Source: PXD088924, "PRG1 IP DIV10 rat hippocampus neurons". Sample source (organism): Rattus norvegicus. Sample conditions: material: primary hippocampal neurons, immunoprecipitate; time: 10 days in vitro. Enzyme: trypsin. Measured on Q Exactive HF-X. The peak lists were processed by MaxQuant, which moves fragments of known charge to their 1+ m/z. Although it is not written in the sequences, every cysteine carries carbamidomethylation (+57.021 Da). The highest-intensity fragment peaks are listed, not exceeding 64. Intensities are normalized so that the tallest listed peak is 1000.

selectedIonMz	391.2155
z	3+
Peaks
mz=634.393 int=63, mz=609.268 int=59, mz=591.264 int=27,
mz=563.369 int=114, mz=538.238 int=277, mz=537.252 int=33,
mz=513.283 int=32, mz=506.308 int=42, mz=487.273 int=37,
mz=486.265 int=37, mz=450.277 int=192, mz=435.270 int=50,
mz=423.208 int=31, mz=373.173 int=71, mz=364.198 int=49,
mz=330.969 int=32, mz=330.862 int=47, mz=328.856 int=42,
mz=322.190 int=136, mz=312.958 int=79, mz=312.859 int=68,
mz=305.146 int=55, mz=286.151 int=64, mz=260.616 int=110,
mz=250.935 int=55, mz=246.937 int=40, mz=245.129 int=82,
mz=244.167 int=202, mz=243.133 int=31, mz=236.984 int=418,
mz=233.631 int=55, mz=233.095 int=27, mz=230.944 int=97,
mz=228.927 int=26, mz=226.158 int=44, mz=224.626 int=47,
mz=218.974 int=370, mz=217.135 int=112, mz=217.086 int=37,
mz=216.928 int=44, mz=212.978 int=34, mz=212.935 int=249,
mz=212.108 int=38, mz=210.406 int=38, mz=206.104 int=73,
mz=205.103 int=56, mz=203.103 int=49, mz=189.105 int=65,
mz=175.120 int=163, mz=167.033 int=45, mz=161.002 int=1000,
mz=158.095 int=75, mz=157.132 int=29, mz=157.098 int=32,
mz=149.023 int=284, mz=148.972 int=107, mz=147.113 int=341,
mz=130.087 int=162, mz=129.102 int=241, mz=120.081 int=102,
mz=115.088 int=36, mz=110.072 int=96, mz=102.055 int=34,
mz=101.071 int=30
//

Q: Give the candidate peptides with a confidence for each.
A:
1) ERHDAIFRK [0.99]

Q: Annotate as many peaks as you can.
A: 147.113 y1; 538.238 b4; 129.102 y1-H2O; 450.277 y3; 130.087 y1-NH3; 563.369 y4; 217.135 y3-NH3++; 260.616 b4-H2O++; 120.081 imm(F); 110.072 imm(H); 286.151 b2; 634.393 y5; 609.268 b5; 305.146 b5++; 203.103 b3-H2O++; 212.108 b3++; 102.055 a1; 513.283 y8-NH3++; 423.208 b3; 591.264 b5-H2O

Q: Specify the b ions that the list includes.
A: b2, b3, b4 and b5.